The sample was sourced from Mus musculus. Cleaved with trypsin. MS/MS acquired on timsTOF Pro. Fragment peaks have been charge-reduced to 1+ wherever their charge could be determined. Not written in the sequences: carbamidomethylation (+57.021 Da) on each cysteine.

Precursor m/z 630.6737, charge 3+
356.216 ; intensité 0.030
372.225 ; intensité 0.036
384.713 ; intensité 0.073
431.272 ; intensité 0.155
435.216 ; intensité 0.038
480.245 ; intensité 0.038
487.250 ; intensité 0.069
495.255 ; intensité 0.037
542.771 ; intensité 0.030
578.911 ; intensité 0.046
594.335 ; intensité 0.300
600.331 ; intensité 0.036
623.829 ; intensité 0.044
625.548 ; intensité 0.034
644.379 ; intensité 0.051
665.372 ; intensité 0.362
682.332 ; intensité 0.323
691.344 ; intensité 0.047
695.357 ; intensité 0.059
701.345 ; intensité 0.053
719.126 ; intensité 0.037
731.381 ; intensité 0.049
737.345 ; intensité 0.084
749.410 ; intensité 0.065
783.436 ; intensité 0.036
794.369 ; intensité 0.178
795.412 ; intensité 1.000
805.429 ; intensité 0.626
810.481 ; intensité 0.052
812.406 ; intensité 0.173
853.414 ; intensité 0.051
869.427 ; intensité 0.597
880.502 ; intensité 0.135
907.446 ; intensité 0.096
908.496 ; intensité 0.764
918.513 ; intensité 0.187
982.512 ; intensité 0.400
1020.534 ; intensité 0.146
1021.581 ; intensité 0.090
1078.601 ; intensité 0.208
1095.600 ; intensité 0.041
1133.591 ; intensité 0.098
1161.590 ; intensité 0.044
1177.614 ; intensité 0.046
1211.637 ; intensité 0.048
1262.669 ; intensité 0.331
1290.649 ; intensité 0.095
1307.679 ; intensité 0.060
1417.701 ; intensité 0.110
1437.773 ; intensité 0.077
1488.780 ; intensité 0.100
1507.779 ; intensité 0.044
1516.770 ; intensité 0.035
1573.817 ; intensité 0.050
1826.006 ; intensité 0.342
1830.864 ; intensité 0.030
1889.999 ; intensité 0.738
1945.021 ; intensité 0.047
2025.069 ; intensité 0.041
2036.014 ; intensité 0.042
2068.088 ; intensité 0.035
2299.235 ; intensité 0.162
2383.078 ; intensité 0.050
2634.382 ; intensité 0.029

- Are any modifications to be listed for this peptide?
  Yes. To report: oxidation on M11.

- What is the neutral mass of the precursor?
  The neutral mass is 1888.999 Da, from (m/z − 1.00728) × 3.

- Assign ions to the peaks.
  431.272 y4
435.216 y8²⁺
594.335 y5
665.372 y6
682.332 b6
795.412 b7
805.429 y8-CH4SO
812.406 y7
869.427 y8
880.502 a8
908.496 b8
918.513 y9-CH4SO
982.512 y9
1021.581 b9
1078.601 b10
1095.600 y10
1516.770 b14
1889.999 precursor

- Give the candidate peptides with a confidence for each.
  FGRYSALIIGM(ox)AYGAKR
Reliability: confident, 99%

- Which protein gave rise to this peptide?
  ATP synthase F(0) complex subunit e, mitochondrial (Atp5me, Q06185), residues 13 to 29.

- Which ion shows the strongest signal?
  m/z 795.412 = b7; the first 7 residues (FGRYSAL), charge 1+.

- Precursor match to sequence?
  The calculated m/z is 630.6733, so the error is +0.6 ppm.

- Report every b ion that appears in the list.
  b6, b7, b8, b9, b10 and b14.